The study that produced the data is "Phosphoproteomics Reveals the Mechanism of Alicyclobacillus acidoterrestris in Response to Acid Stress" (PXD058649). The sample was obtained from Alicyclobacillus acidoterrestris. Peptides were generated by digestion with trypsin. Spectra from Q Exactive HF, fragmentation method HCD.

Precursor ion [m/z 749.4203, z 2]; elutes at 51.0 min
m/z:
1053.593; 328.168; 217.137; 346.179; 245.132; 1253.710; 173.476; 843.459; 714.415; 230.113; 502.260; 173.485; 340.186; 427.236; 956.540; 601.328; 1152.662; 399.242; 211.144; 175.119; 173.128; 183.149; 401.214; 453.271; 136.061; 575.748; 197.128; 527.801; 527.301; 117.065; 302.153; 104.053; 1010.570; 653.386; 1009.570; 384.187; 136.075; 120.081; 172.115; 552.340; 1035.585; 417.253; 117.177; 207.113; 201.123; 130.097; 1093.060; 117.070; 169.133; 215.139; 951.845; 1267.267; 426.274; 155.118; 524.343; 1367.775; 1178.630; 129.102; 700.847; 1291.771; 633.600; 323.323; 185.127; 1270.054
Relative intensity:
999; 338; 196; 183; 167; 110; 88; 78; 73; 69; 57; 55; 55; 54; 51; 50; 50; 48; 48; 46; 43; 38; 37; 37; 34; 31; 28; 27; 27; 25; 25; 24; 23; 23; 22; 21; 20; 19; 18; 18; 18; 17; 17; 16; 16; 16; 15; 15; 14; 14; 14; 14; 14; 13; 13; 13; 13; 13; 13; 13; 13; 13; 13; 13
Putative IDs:
1. MLTVPLEIVTPER (prob. 99%)
Mods: none | Elemental formula: C67H116N16O20S | Precursor error: -0.8 ppm | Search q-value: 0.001 | Protein: ATP synthase epsilon chain (atpC, A0A9E7CZZ5) | Neutral mass: 1496.826 Da
Assigned peaks: 104.053 (M immonium) | 169.133 (int VP-CO) | 173.128 (int TV-CO) | 175.119 (y1) | 183.149 (int PL-CO) | 197.128 (int VP) | 201.123 (int TV) | 211.144 (int PL) | 215.139 (int LT) | 217.137 (a2) | 245.132 (b2) | 328.168 (b3-H2O) | 340.186 (int PLE) | 346.179 (b3) | 384.187 (y3-NH3) | 401.214 (y3) | 427.236 (b4-H2O) | 453.271 (int PLEI) | 502.260 (y4) | 527.301 (y9++) | 527.801 (y9++ isotope) | 552.340 (int PLEIV) | 601.328 (y5) | 653.386 (int PLEIVT) | 714.415 (y6) | 843.459 (y7) | 956.540 (y8) | 1035.585 (y9-H2O) | 1053.593 (y9) | 1152.662 (y10) | 1253.710 (y11)